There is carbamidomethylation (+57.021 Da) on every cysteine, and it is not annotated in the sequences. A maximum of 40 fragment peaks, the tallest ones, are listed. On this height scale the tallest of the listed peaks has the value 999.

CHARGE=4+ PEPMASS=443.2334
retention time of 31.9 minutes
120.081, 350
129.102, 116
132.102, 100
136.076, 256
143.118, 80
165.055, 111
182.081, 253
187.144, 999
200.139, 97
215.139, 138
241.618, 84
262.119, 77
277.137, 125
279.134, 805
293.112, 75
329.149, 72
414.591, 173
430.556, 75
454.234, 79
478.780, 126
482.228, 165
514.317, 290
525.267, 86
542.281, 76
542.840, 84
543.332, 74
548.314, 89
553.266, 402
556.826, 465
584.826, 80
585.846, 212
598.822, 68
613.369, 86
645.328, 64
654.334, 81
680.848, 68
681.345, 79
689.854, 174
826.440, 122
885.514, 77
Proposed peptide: GRMHAPGKGLSQSALPY
Est. probability: 0.90
Modifications: none
Precursor mass error: +0.1 ppm
Explained intensity: 37%
Cleavages seen: 6 of 16
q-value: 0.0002
Protein: Small ribosomal subunit protein uS15 (RPS13, P62277)
Protein positions: 2-18
Organism: Homo sapiens
Neutral mass: 1768.904 Da
Order not fixed by the main ion series: G1-H4, P6-S13
Matched peaks:
- immonium Y, 136.076
- y(1), 182.081
- b(4)++, 241.618
- b(5)++, 277.137
- y(2), 279.134
- a(4), 454.234
- b(4), 482.228
- b(5), 553.266
- b(13)-H2O++, 645.328
- b(13)++, 654.334
- b(14)-H2O++, 680.848
- b(14)-NH3++, 681.345
- b(14)++, 689.854

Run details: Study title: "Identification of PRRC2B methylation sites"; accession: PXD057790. The sample was prepared from Homo sapiens. The sample: strain: HEK 293T; extract: chymotrypsin digest. Proteins were proteolysed with chymotrypsin. Setup: Q Exactive, HCD.